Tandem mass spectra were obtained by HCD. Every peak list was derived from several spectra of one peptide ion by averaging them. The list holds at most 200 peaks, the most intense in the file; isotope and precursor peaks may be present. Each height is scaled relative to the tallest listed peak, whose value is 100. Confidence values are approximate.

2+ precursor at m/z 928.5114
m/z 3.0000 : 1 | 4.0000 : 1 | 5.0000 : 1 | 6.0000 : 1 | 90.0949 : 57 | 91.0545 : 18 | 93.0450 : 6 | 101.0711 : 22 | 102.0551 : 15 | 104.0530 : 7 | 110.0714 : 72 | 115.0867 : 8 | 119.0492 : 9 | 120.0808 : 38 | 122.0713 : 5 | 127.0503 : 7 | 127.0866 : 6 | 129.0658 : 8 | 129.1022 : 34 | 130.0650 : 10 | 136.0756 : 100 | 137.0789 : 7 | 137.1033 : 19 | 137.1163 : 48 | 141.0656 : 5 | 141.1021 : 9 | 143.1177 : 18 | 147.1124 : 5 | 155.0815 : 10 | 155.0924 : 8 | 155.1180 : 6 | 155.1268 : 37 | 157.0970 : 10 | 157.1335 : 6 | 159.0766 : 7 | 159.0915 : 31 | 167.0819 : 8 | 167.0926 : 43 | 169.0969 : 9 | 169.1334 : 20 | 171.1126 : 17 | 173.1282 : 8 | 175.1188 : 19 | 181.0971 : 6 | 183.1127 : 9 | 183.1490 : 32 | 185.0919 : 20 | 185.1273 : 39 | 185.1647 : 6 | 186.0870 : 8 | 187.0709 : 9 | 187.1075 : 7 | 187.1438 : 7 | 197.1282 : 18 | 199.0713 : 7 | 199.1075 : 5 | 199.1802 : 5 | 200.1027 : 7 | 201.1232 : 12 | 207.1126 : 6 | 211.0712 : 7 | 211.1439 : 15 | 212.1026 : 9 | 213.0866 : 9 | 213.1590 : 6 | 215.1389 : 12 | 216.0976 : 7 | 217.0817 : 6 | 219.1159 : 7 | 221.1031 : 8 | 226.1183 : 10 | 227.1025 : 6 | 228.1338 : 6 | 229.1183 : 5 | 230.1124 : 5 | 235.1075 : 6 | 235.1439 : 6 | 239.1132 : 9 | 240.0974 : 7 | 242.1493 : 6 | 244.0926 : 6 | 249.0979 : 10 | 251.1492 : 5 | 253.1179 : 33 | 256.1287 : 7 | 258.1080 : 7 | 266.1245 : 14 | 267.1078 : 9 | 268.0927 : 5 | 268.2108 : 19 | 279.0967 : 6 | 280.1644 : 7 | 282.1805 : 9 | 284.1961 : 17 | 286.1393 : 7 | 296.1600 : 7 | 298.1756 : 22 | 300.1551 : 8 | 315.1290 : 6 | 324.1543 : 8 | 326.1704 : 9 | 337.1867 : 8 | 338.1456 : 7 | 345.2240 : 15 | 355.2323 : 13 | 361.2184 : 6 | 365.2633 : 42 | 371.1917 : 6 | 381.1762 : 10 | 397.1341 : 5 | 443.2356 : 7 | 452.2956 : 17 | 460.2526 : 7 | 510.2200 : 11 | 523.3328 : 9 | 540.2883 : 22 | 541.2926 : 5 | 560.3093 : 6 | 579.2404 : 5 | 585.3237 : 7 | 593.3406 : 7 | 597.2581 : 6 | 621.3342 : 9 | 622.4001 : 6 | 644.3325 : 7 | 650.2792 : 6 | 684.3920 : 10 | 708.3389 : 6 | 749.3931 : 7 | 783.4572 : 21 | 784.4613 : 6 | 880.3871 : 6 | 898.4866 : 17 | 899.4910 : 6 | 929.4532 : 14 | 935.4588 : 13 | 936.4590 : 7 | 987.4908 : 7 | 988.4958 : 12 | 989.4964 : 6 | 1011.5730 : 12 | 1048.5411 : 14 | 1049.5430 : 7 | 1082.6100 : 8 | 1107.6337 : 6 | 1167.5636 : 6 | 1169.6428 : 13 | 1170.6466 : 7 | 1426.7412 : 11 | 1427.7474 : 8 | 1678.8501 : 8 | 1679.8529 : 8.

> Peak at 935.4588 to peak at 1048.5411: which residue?
The difference is 113.0823, which corresponds to leucine or isoleucine (L/I), residue mass 113.0841.

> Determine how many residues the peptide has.
17 residues long.

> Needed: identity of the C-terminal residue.
K, lysine.

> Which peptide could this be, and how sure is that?
GLIAEHQGELWVASPLK[Label:13C(6)15N(2)]
ID confidence: 99%

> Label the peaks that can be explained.
  155.1268 y1
  268.2108 y2
  365.2633 y3
  452.2956 y4
  523.3328 y5
  622.4001 y6
  1107.6337 y10
  171.1126 b2
  284.1961 b3
  355.2323 b4
  621.3342 b6
  749.3931 b7
  935.4588 b9
  1048.5411 b10
  137.1163 y1-H2O
  143.1177 a2
  593.3406 a6
  256.1287 internal ASP
  280.1644 internal SPL-H2O
  298.1756 internal SPL
  300.1551 internal GEL
  315.1290 internal QGE
  338.1456 internal AEH
  101.0711 imm Q
  102.0551 imm E
  110.0714 imm H
  159.0915 imm W
  936.4590 b9 13C
  1049.5430 b10 13C

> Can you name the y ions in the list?
y1, y2, y3, y4, y5, y6 and y10.